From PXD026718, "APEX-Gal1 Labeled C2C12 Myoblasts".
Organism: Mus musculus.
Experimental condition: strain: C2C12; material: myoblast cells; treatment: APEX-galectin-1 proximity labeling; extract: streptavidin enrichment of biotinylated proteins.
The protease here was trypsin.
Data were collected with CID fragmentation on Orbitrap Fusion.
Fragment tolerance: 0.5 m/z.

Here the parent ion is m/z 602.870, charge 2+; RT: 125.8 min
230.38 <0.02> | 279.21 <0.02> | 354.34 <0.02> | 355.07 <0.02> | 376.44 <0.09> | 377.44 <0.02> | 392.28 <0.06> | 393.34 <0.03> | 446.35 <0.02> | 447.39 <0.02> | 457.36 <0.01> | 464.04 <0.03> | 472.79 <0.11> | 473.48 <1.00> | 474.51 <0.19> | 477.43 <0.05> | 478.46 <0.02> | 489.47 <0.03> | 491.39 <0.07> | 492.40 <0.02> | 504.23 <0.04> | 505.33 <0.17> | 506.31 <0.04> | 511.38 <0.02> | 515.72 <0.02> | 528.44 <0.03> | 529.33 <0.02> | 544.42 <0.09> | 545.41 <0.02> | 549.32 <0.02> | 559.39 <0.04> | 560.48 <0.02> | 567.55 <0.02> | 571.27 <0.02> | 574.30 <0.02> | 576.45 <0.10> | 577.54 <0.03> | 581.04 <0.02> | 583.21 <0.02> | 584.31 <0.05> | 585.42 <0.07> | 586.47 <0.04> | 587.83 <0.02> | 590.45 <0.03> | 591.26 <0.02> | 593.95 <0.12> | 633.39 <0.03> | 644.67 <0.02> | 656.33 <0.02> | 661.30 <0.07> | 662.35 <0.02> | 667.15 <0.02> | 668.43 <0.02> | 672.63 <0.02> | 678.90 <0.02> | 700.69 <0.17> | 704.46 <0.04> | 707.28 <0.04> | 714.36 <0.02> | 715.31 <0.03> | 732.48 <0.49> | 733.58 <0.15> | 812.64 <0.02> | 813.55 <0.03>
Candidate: MFLLVGAPK(+229.16)
Confidence in the match: high, 98%
Runners-up: none in contention
Modifications: a TMT 6/10/11-plex tag on K9
Explained intensity: 69%
Taxon: Mus musculus
Precursor neutral mass: 1203.725 Da
Ions assigned: b_2 at 279.21 | y_1 at 376.44 | y_1 isotope at 377.44 | b_3 at 392.28 | y_2 at 473.48 | y_2 isotope at 474.51 | b_4 at 505.33 | b_4 isotope at 506.31 | y_3 at 544.42 | y_3 isotope at 545.41 | a_5 at 576.45 | precursor-H2O^2 at 593.95 | b_6 at 661.30 | b_6 isotope at 662.35 | y_5 at 700.69 | b_7 at 732.48 | b_7 isotope at 733.58 | y_6 at 813.55